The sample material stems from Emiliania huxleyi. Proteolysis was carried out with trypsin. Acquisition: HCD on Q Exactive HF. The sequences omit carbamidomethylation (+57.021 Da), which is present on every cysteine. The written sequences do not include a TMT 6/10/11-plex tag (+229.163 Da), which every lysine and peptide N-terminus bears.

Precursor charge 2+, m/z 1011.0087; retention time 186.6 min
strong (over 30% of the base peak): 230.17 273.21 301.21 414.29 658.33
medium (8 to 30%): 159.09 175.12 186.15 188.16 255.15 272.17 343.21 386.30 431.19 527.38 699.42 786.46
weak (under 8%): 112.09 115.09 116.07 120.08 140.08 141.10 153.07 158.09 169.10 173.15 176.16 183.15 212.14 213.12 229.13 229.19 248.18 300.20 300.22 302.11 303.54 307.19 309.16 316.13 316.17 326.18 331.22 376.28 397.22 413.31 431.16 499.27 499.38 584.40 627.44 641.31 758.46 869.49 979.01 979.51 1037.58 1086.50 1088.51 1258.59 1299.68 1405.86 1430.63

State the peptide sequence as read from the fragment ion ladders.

Precursor: m/z 1011.0087; charge: 2+; neutral mass: 2020.003 Da.

The y ladder begins at 19.018 (water plus a proton) and is read from the C-terminus:
y1 175.12: +156.10 = R
y2 272.17: +97.05 = P
y3 343.21: +71.04 = A
y5 658.33: +315.12 = a gap that fits E + W (order open)
y ion 1088.51: +430.18 = a gap that this step does not resolve
End of the y ladder to MH+: 932.50 = a gap that this step does not resolve

We read the b series from the N-terminus, starting from a proton (1.007):
b1 301.21: +300.20 = A with the terminal +229.16
b2 414.29: +113.08 = L/I
b3 527.38: +113.09 = L/I
b4 584.40: +57.02 = G
b5 699.42: +115.02 = D
b6 786.46: +87.04 = S

From b 786.46, y 1088.51 and the neutral mass: 147.05 = M(+15.99)

That gives ALLGDSM[+15.9949][430.18 Da][315.12 Da]APR; these steps do not settle the rest. L = Leu or Ile.

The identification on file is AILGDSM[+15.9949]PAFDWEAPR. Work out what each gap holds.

430.18 = PAFD (calculated 430.185)
315.12 = WE (calculated 315.122)
The whole peptide comes to 2019.993 Da, against 2020.003 measured.

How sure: very high, 99%
What each peak is: Imm-R-NH3 = 112.09; Imm-F = 120.08; int PA-CO = 141.10; y1-NH3 = 158.09; Imm-W = 159.09; int PA = 169.10; y1 = 175.12; cleaved tag = 230.17; y2-NH3 = 255.15; y2 = 272.17; a1 = 273.21; b1 = 301.21; int DW = 302.11; int WE = 316.13; int PAF = 316.17; y3-NH3 = 326.18; y3 = 343.21; a2 = 386.30; b2 = 414.29; int DWE = 431.16; int PAFD = 431.19; a3 = 499.38; b3 = 527.38; b4 = 584.40; y5-NH3 = 641.31; y5 = 658.33; b5 = 699.42; a6 = 758.46; b6 = 786.46; b7-CH4SO = 869.49; prec-CH4SO++ = 979.01; prec-CH4SO++ 13C = 979.51; b9-CH4SO = 1037.58; y9 = 1088.51; y11-CH4SO = 1258.59; b11-CH4SO = 1299.68; y13-CH4SO = 1430.63